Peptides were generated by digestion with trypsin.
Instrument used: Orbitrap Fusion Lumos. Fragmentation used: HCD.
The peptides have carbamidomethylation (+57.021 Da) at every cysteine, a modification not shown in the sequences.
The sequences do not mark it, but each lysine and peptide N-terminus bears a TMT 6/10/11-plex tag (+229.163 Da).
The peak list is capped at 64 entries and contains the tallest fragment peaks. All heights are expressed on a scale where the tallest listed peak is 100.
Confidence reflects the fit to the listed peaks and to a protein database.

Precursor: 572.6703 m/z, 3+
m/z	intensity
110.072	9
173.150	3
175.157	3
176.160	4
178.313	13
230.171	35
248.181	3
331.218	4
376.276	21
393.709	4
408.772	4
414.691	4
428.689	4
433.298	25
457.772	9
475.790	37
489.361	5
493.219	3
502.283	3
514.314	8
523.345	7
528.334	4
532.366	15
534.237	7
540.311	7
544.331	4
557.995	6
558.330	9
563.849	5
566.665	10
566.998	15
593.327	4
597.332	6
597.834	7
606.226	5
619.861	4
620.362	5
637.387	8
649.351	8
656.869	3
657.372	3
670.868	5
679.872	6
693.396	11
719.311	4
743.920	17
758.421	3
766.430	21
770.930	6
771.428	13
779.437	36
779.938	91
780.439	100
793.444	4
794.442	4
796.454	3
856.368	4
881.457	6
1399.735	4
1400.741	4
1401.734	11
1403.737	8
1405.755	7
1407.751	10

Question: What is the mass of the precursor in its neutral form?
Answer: Multiplying (m/z − 1.00728) by 3 gives a neutral mass of 1714.989 Da.

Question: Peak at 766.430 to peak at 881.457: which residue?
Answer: A gap of 115.027 fits aspartate (D), residue mass 115.027.

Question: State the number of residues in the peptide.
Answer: Number of residues: 8.

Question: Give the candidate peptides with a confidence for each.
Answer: TFKDENFK
Posterior probability: 0.99

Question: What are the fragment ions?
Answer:
376.28: y1
523.35: y2
637.39: y3
766.43: y4
881.46: y5
619.86: y6 2+
693.40: y7 2+
331.22: b1
475.79: b4 2+
540.31: b5 2+
597.33: b6 2+
670.87: b7 2+
620.36: y3-NH3
566.67: precursor-H2O 3+
567.00: precursor-NH3 3+
230.17: cleaved tag
597.83: b6 2+ isotope

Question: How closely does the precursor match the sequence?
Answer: Expected m/z 572.6694; deviation +1.6 ppm.

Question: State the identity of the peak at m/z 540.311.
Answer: At m/z 540.311: b5 2+, corresponding to the first 5 residues (TFKDE), charge 2+.

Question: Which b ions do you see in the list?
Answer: b1, b4, b5, b6 and b7.

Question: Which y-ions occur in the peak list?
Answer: y1, y2, y3, y4, y5, y6 and y7.